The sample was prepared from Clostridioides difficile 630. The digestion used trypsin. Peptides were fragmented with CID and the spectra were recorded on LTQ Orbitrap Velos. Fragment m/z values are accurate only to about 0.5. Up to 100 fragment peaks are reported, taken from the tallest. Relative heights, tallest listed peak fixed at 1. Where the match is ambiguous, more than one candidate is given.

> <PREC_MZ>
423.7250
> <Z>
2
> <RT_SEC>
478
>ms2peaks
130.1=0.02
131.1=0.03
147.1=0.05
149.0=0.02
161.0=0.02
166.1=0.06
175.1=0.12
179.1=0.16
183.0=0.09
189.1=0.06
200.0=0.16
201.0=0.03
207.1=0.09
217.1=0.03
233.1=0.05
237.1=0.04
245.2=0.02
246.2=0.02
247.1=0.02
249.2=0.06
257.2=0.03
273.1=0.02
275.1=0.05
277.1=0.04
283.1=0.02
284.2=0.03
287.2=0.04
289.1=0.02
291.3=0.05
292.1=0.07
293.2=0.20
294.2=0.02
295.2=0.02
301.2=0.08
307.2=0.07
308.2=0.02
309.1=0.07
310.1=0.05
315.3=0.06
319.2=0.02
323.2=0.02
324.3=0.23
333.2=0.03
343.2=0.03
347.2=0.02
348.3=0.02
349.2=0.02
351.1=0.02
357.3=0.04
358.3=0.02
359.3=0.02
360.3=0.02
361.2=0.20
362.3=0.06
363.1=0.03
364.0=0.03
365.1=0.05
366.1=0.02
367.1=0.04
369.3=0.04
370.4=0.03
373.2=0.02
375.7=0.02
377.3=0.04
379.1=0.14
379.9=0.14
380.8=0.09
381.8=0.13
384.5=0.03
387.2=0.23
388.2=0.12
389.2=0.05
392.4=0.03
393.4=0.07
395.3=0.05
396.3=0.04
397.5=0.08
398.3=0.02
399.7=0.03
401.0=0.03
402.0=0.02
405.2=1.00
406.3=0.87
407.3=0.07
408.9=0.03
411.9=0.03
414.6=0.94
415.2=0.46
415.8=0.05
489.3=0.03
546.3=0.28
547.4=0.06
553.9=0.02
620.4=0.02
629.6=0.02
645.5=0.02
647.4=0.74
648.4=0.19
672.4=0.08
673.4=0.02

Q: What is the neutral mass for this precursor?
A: (m/z − 1.00728) × 2 = 845.435 Da.

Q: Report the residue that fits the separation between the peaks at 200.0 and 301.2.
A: Between the peaks lies a gap of 101.2, matching threonine (T), for which the residue mass is 101.0.

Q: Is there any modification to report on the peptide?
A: No modification to report.

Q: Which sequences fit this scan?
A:
1. AQTGKGER	very strong, 98%

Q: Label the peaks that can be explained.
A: 175.1 [y1+] | 183.0 [b2-NH3+] | 200.0 [b2+] | 283.1 [b3-H2O+] | 284.2 [b3-NH3+] | 287.2 [y2-NH3+] | 301.2 [b3+] | 324.3 [y6++] | 343.2 [y3-H2O+] | 361.2 [y3+] | 362.3 [y3+ M+1] | 414.6 [prec-H2O++] | 489.3 [y4+] | 546.3 [y5+] | 547.4 [y5+ M+1] | 647.4 [y6+] | 648.4 [y6+ M+1] | 672.4 [b7+] | 673.4 [b7+ M+1]

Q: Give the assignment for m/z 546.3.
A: m/z 546.3 represents y5+, namely the last 5 residues (GKGER), charge 1+.

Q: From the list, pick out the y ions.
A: y1, y3, y4, y5 and y6.

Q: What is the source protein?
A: (R)-2-hydroxy-4-methylpentanoate CoA-transferase (hadA, Q5U921), residues 190 to 197.